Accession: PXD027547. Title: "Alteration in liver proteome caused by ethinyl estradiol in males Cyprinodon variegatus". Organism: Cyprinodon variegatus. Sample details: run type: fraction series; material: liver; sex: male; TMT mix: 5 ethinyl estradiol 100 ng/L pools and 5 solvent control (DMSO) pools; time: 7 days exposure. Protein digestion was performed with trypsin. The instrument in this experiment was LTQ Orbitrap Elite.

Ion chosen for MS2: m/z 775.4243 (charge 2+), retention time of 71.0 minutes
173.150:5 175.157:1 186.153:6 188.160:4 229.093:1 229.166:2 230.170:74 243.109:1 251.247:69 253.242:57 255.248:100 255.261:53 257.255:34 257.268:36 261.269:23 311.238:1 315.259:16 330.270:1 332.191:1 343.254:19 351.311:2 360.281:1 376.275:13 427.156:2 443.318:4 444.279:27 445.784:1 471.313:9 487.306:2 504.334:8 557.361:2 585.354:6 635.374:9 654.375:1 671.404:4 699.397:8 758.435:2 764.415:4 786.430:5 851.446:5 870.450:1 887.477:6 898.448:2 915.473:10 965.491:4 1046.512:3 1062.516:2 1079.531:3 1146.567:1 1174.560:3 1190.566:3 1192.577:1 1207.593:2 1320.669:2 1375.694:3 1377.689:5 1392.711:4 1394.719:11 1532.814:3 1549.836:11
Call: [TMT6plex]-LQNNSEMQK[TMT6plex] (prob. 0.99)
Theoretical neutral mass: 1548.8336 Da
Share of listed intensity explained: 34%
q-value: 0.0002
Protein: glutathione transferase (A0A3Q2FE54)
Protein positions: 223-231
Protein's organism: Cyprinodon variegatus
Stretches of unproven order: none
Annotation:
cleaved tag	230.170
b1	343.254
a1	315.259
y1	376.275
precursor	1549.836
b6	915.473
b2	471.313
y3	635.374
y2	504.334
b4	699.397
a6	887.477
b3	585.354
b5	786.430
y5	851.446
a4	671.404
y4	764.415
a2	443.318
y6	965.491
b7	1046.512
y8-NH3	1190.566
b8	1174.560
y7	1079.531
y2-NH3	487.306
b6-NH3	898.448
a5	758.435
a3	557.361
y7-NH3	1062.516
y8	1207.593